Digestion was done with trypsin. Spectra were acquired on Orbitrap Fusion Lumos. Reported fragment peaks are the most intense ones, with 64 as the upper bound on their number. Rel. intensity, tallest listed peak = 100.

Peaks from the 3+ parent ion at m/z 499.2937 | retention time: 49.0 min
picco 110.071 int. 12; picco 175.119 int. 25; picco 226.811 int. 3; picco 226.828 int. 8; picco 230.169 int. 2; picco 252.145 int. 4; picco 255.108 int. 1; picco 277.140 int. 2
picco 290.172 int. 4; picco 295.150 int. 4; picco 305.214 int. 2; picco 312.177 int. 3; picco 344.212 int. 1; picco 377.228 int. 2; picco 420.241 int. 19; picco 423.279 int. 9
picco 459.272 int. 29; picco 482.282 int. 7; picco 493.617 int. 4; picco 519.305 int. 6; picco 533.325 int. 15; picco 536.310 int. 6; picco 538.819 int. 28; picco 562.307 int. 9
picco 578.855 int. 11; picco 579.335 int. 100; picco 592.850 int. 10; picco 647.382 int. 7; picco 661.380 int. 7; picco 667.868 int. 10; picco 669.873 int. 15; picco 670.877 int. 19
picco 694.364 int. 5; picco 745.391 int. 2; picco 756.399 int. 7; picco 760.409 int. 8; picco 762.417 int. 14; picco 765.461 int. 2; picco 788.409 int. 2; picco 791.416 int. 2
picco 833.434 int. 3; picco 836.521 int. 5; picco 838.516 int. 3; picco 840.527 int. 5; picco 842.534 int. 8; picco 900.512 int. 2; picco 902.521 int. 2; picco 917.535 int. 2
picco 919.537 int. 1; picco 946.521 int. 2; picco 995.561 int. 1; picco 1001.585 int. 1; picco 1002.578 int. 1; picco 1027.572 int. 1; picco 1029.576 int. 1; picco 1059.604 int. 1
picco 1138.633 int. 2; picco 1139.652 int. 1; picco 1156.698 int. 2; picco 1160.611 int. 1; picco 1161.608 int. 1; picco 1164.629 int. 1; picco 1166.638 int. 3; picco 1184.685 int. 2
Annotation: y1 (175.119); y2 (312.177); y4 (482.282); y5 (579.335); y5 2+ (290.172); y6 (694.364); y9 2+ (538.819); b1 (420.241); b2 (533.325); b5 (917.535); b5 2+ (459.272); b7 2+ (536.310); b8 (1184.685); b8 2+ (592.850); b9 2+ (661.380); y2-NH3 (295.150); y5-NH3 (562.307); y7-NH3 (833.434); y8-NH3 (946.521); y9-NH3 (1059.604); b5-NH3 (900.512); a8 (1156.698); precursor-NH3 3+ (493.617); Imm-H (110.071); tag ion (305.214)
Sequence: [TMTpro]-DLLRDPGLHR, very high
Mods: a TMTpro tag on the N-terminus
Precursor error: +0.1 ppm
Explained intensity: 63%
Bond coverage: 8 of 9
Observed mass: 1494.859 Da
Residues whose order the peaks leave open: L3-R4